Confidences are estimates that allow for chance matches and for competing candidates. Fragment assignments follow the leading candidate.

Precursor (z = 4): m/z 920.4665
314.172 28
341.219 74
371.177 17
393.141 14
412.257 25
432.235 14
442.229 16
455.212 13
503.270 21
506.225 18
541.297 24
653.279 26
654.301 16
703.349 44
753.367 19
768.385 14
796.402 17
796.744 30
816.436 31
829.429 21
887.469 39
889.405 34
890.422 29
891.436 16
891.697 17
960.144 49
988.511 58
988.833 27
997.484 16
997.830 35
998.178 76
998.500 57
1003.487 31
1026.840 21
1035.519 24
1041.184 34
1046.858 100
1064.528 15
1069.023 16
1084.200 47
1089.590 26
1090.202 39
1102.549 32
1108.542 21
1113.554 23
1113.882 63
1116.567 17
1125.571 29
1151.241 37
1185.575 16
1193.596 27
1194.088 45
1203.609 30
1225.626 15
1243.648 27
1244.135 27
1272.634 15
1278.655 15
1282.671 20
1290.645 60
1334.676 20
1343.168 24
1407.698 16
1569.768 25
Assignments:
653.279: y5
889.405: y7 +HV
1193.596: y20^2+
1278.655: y22^2+ +AV
1569.768: y27^2+
1046.858: y27^3+
1113.554: y29^3+ +AE
1151.241: y30^3+ +L
341.219: b3 +VQL
412.257: b4 +A
541.297: b5 +E
753.367: b7 +PD
1116.567: y19-NH3^2+
314.172: internal LAE
393.141: internal YDN
442.229: internal QLAE
455.212: internal EPDL
506.225: internal YDNI
1113.882: y29^3+ isotope
1194.088: y20^2+ isotope
Call: VQLAEPDLEQAVHLIQALNNHEDVIHVYDNIE (strong)
Chemical formula: C162H252N44O54 | Precursor mass error: +1.2 ppm | Backbone bonds with an ion: 9 of 31 | From protein: Translational activator of cytochrome c oxidase 1 (LOC100773890, G3HGE9) | Location: 263-294 | Measured neutral mass: 3677.837 Da | Residues the ladder does not order: V1-Q2, P6-D7, L8-Q10, A11-V12, H13-I25, H26-V27, Y28-E32

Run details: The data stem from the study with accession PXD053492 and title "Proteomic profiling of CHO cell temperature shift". Species of origin: Cricetulus griseus. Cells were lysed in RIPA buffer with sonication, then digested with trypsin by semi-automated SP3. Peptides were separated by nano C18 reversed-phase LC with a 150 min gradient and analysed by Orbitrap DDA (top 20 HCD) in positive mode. The sample: strain: CHO-K1 (monoclonal antibody producing); material: cells; medium: SFM-II; treatment: 37 °C (no shift). The enzyme used for digestion was trypsin. Data were collected with HCD fragmentation on Orbitrap Eclipse.